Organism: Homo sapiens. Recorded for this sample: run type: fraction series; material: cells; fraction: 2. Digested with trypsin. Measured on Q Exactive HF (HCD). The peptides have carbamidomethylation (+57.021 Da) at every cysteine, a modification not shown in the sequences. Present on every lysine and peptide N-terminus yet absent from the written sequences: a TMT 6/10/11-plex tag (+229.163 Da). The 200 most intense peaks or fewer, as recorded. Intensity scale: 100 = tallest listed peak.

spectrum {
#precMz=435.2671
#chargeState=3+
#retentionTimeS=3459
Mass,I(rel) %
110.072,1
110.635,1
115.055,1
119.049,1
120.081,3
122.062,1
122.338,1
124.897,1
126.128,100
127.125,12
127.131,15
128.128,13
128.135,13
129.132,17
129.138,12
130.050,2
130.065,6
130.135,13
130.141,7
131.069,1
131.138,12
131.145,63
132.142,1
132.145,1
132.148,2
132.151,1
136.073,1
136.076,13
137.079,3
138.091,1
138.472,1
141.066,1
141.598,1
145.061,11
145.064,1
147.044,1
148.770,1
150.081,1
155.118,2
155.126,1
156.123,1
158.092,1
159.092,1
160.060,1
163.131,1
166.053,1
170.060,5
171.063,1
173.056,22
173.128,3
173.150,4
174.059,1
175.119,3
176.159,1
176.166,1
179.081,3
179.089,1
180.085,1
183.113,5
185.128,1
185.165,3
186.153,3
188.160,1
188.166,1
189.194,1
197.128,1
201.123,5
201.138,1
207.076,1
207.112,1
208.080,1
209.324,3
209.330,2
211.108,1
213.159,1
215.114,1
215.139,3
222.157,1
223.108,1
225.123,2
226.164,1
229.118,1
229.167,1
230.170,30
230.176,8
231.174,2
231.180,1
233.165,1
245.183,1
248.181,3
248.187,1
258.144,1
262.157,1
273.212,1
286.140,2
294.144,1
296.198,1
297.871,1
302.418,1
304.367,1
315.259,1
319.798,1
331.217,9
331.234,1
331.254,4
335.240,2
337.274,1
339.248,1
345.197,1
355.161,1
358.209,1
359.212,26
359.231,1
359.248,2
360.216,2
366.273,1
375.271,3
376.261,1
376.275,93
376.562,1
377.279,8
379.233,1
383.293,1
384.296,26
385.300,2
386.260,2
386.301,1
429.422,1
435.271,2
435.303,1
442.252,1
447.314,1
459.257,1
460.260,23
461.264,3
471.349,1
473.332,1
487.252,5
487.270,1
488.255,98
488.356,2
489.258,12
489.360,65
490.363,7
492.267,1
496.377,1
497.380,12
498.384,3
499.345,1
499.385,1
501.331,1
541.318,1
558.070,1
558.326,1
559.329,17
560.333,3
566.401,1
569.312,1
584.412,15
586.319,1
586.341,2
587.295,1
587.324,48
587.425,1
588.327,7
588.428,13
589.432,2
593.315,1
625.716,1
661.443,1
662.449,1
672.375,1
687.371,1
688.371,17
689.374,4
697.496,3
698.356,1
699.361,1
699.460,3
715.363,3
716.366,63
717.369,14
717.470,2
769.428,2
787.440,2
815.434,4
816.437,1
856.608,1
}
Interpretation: EEVEVLK
Reliability: 99%
Modified residues: only the fixed ones
Chemical formula: C53[13C]8H104N10[15N]2O18
Intensity explained: 76%
Observed mass: 1302.779 Da
Marked peaks: 376.275 is y1, 489.360 is y2, 245.183 is y2++, 588.428 is y3, 717.470 is y4, 359.212 is b1, 488.255 is b2, 587.324 is b3, 716.366 is b4, 815.434 is b5, 359.248 is y1-NH3, 471.349 is y2-H2O, 699.460 is y4-H2O, 569.312 is b3-H2O, 698.356 is b4-H2O, 331.217 is a1, 460.260 is a2, 559.329 is a3, 688.371 is a4, 787.440 is a5, 185.165 is int. VL-CO, 201.123 is int. EV-CO, 211.108 is int. EV-H2O, 213.159 is int. VL, 229.118 is int. EV, 230.170 is tag ion, 126.128 is reporter, 127.125 is reporter, 127.131 is reporter, 128.128 is reporter, 128.135 is reporter, 129.132 is reporter, 129.138 is reporter, 130.135 is reporter, 130.141 is reporter, 131.138 is reporter, 131.145 is reporter, 132.142 is reporter iso1, 132.148 is reporter iso1, 231.174 is tag ion iso1, 360.216 is b1 iso1, 377.279 is y1 iso1, 461.264 is a2 iso1, 489.258 is b2 iso1, 490.363 is y2 iso1, 560.333 is a3 iso1, 588.327 is b3 iso1, 589.432 is y3 iso1, 689.374 is a4 iso1, 699.361 is b4-H2O iso1, 717.369 is b4 iso1, 816.437 is b5 iso1